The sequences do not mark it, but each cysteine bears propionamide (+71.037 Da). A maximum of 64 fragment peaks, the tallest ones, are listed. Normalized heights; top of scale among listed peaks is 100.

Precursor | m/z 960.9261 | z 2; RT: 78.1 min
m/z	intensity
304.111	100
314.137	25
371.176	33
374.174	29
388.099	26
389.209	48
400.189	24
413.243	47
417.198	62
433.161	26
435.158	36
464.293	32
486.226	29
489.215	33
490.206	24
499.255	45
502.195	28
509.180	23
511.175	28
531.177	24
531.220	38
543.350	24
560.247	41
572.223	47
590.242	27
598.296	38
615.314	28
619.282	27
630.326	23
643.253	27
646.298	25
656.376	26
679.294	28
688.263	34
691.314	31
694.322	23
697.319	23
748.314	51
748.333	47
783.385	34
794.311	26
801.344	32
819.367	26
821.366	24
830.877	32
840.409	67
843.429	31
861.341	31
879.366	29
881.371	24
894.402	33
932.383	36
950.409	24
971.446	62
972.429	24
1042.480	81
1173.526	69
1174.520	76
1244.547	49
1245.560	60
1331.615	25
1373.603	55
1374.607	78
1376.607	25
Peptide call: STDLMEAMAMGSVEASYK
Est. probability: 0.99
Alternative assignments: none
Elemental formula: C79H129N19O30S3 | Calculated monoisotopic mass: 1919.8315 Da | Matched intensity: 43% | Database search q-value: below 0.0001 | Protein match: Isoform M1 of Pyruvate kinase PKM (PKM, P14618-2) | Location: 405-422 | Neutral mass: 1919.838 Da | Cleavage: one end was not made by the enzyme
Annotation:
783.385: y7
840.409: y8
971.446: y9
486.226: y9++
1042.480: y10
1173.526: y11
1244.547: y12
1373.603: y13
304.111: b3
417.198: b4
748.314: b7
879.366: b8
950.409: b9
861.341: b8-H2O
932.383: b9-H2O
374.174: internal-LME
1174.520: y11 M+1
1245.560: y12 M+1
1374.607: y13 M+1

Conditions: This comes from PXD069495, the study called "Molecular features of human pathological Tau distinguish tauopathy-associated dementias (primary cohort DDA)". The sample analysed here came from Homo sapiens. Conditions of this sample: material: cerebral cortex; clinical group: chronic traumatic encephalopathy; extract: sarkosyl-insoluble fraction. Enzyme: trypsin. Mass spectrometer: timsTOF Pro.